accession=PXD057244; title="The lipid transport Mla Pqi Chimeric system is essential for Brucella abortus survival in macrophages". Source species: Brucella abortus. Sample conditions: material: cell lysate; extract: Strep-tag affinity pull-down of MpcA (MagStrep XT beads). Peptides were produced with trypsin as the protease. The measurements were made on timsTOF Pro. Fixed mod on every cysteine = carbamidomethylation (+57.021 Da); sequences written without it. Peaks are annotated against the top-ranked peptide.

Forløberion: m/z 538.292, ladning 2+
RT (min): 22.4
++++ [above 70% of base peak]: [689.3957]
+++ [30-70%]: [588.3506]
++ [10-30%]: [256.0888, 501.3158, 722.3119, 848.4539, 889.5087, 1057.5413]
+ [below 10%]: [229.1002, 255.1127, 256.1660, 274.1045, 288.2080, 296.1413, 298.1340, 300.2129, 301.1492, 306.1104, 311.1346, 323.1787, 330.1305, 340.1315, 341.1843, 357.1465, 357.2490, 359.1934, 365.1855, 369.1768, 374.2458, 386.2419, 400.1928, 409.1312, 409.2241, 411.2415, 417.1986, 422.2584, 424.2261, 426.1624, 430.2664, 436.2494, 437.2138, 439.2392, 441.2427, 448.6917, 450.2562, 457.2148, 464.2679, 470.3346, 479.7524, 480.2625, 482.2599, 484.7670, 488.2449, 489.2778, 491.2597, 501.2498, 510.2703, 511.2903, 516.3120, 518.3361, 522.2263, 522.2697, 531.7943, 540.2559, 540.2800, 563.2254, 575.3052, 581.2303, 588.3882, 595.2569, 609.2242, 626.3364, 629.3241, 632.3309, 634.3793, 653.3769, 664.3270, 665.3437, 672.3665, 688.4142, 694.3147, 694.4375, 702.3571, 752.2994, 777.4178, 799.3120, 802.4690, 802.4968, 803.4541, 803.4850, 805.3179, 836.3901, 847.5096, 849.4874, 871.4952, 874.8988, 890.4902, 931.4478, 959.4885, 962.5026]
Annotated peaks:
* 256.0888 = b3-H2O
* 256.1660 = int AAI
* 274.1045 = b3
* 288.2080 = y2
* 301.1492 = int SAAA
* 369.1768 = b4-H2O
* 417.1986 = int DSIT
* 436.2494 = y9-H2O²⁺
* 501.3158 = y5
* 588.3506 = y6
* 672.3665 = y7-NH3
* 689.3957 = y7
* 802.4690 = y8
* 871.4952 = y9-H2O
* 889.5087 = y9
Proposed peptide: ADSITSAAAIR
Certainty: secure
PTMs: none
Theoretical neutral mass: 1074.5669 Da
Backbone bonds with an ion: 6 of 10
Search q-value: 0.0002
Protein: Diaminopimelate epimerase (dapF, Q57AW6)
Taxon: Brucella abortus
Observed mass: 1074.569 Da
Stretches of unproven order: A1-D2, I10-R11